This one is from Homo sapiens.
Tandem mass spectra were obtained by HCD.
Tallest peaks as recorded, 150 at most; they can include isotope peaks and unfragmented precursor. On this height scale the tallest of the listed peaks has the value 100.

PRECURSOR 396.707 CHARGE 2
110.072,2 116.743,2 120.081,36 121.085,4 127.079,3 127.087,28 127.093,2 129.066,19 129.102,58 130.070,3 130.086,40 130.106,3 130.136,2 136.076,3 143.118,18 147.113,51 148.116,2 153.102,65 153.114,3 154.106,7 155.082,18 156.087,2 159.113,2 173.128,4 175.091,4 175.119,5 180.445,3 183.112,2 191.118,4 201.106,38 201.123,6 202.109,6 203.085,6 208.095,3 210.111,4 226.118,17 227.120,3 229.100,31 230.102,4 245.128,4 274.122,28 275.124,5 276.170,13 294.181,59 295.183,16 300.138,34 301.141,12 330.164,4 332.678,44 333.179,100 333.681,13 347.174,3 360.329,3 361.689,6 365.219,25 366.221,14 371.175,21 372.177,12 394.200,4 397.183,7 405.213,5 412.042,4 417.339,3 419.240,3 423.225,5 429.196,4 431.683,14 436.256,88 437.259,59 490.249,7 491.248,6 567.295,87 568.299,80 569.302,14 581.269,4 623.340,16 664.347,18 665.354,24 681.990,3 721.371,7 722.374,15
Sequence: AGPMAAFK
Probability: 0.99
Other contenders: -
Modifications: none | Elemental formula: C36H57N9O9S | Observed mass: 791.399 Da | Order taken from the database: none
Matched peaks:
ion	m/z
imm F	120.081
imm F M+1	121.085
internal-GP-CO	127.087
b2	129.066
y1-H2O	129.102
b2 M+1	130.070
y1-NH3	130.086
y1-H2O M+1	130.106
y1	147.113
y1 M+1	148.116
internal-GP	155.082
internal-GP M+1	156.087
internal-MA-CO	175.091
internal-PM-CO	201.106
internal-PM-CO M+1	202.109
internal-MA	203.085
b3	226.118
b3 M+1	227.120
internal-PM	229.100
internal-PM M+1	230.102
internal-MAA	274.122
internal-MAA M+1	275.124
y2-H2O	276.170
y2	294.181
y2 M+1	295.183
internal-PMA	300.138
internal-PMA M+1	301.141
y6++	332.678
y3	365.219
internal-PMAA	371.175
internal-PMAA M+1	372.177
y4	436.256
y5	567.295
y6	664.347
y7	721.371